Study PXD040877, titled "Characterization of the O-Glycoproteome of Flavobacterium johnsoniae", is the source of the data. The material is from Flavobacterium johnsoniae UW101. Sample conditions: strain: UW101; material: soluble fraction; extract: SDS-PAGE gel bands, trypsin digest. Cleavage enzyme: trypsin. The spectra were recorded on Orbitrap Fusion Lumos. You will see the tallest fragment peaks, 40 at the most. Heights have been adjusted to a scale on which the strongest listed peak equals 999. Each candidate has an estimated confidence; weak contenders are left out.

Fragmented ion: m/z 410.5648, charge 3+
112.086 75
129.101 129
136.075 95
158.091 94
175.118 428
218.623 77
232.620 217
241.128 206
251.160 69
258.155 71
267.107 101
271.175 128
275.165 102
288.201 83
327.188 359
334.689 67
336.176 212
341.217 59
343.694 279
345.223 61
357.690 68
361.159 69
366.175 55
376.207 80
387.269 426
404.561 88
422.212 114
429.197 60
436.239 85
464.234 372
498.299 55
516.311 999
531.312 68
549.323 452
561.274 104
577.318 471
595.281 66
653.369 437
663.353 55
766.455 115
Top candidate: (+42.01)-RHQLHEVIR, probable, 85%; or anything else, outside chance, 15%
Modifications: acetylation on the N-terminus; Calculated mass: 1228.6789 Da; Bond coverage: 7 of 8; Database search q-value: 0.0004; From protein: starch synthase (Fjoh_0824, A5FLQ9); Location: 54-62; Species: Flavobacterium johnsoniae; Neutral mass: 1228.673 Da
Fragment annotation: 175.118 (y1+), 288.201 (y2+), 387.269 (y3+), 516.311 (y4+), 653.369 (y5+), 327.188 (y5++), 766.455 (y6+), 336.176 (b2+), 464.234 (b3+), 232.620 (b3++), 577.318 (b4+), 357.690 (b5++), 422.212 (b6++), 158.091 (y1-NH3+), 271.175 (y2-NH3+), 498.299 (y4-H2O+), 436.239 (a3+), 549.323 (a4+), 404.561 (p-H2O+++), 267.107 (internal-HE), 366.175 (internal-HEV), 112.086 (imm. R-NH3)